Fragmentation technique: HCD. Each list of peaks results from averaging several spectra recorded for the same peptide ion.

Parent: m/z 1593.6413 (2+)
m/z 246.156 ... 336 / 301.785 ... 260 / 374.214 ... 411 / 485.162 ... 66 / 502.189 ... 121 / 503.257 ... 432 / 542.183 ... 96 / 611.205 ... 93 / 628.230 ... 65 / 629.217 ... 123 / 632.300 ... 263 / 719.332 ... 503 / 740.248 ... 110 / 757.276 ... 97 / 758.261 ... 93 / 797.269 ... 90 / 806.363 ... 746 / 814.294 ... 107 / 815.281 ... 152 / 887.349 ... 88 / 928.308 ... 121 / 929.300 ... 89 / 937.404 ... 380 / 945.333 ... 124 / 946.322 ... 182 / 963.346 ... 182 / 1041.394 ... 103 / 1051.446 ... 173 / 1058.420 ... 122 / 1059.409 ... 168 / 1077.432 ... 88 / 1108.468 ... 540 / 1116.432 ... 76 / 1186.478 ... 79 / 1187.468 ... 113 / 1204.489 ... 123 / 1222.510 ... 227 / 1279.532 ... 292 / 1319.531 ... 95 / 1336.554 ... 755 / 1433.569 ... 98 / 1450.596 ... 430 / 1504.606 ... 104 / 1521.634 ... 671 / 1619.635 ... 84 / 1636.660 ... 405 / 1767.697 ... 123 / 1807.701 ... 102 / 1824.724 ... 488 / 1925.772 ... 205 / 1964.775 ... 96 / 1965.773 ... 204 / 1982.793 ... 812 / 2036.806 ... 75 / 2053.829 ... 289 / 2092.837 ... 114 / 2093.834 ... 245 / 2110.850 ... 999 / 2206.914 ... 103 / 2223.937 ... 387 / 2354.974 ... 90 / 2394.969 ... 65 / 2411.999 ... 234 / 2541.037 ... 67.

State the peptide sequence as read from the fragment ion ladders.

With a charge of 2+, the precursor at m/z 1593.6413 amounts to 3185.268 Da as a neutral molecule.

From the C-terminus, the y series, with water plus one proton (19.018) as its origin:
y2 246.156: +227.138 = a gap (could be A + R, or L/I + N, or Q + V, in either order)
y3 374.214: +128.058 = Q
y4 503.257: +129.043 = E
y5 632.300: +129.043 = E
y6 719.332: +87.032 = S
y7 806.363: +87.031 = S
y8 937.404: +131.041 = M
y9 1051.446: +114.042 = N
y10 1108.468: +57.022 = G
y11 1222.510: +114.042 = N
y12 1279.532: +57.022 = G
y13 1336.554: +57.022 = G
y14 1450.596: +114.042 = N
y15 1521.634: +71.038 = A
y16 1636.660: +115.026 = D
y17 1767.697: +131.037 = M
y18 1824.724: +57.027 = G
y19 1925.772: +101.048 = T
y20 1982.793: +57.021 = G
y21 2053.829: +71.036 = A
y22 2110.850: +57.021 = G
y23 2223.937: +113.087 = L/I
y24 2354.974: +131.037 = M
y25 2411.999: +57.025 = G
y26 2541.037: +129.038 = E
Remaining mass between the last y ion and MH+: 645.24 = an unassigned stretch

b ladder from the N-terminus, baseline proton = 1.007:
b 502.189: +501.182 = an unassigned stretch
b 963.346: +461.157 = an unassigned stretch
b 1204.489: +241.143 = a gap (could be L/I + Q, in either order)
b 1964.775: +760.286 = an unassigned stretch

Joining the ladders at b 502.189 and y 2541.037: 144.06 = a gap (could be G + S, in either order)

These steps get as far as <gap 501.182><gap 144.06>EGMLGAGTGMDANGGNGNMSSEEQ<gap 227.138>, leaving the gaps open. I and L are not distinguished.

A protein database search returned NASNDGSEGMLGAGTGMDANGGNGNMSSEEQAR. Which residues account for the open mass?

The gap of 501.182 is NASND, calculated 501.182.
The gap of 144.06 is GS, calculated 144.053.
The gap of 227.138 is AR, calculated 227.138.
Its calculated mass is 3185.268 Da, and the precursor gives 3185.268.

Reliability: almost certain, 99%
Peak identities: 246.156 = y(2), 374.214 = y(3), 485.162 = b(5)-NH3, 502.189 = b(5), 503.257 = y(4), 542.183 = b(6)-NH3, 628.230 = b(7)-H2O, 629.217 = b(7)-NH3, 632.300 = y(5), 719.332 = y(6), 757.276 = b(8)-H2O, 758.261 = b(8)-NH3, 806.363 = y(7), 814.294 = b(9)-H2O, 815.281 = b(9)-NH3, 937.404 = y(8), 945.333 = b(10)-H2O, 946.322 = b(10)-NH3, 963.346 = b(10), 1051.446 = y(9), 1058.420 = b(11)-H2O, 1059.409 = b(11)-NH3, 1108.468 = y(10), 1116.432 = b(12)-NH3, 1186.478 = b(13)-H2O, 1187.468 = b(13)-NH3, 1204.489 = b(13), 1222.510 = y(11), 1279.532 = y(12), 1319.531 = y(13)-NH3, 1336.554 = y(13), 1433.569 = y(14)-NH3, 1450.596 = y(14), 1504.606 = y(15)-NH3, 1521.634 = y(15), 1619.635 = y(16)-NH3, 1636.660 = y(16), 1767.697 = y(17), 1807.701 = y(18)-NH3, 1824.724 = y(18), 1925.772 = y(19), 1964.775 = b(22), 1965.773 = y(20)-NH3, 1982.793 = y(20), 2036.806 = y(21)-NH3, 2053.829 = y(21), 2092.837 = y(22)-H2O, 2093.834 = y(22)-NH3, 2110.850 = y(22), 2206.914 = y(23)-NH3, 2223.937 = y(23), 2354.974 = y(24), 2394.969 = y(25)-NH3, 2411.999 = y(25), 2541.037 = y(26)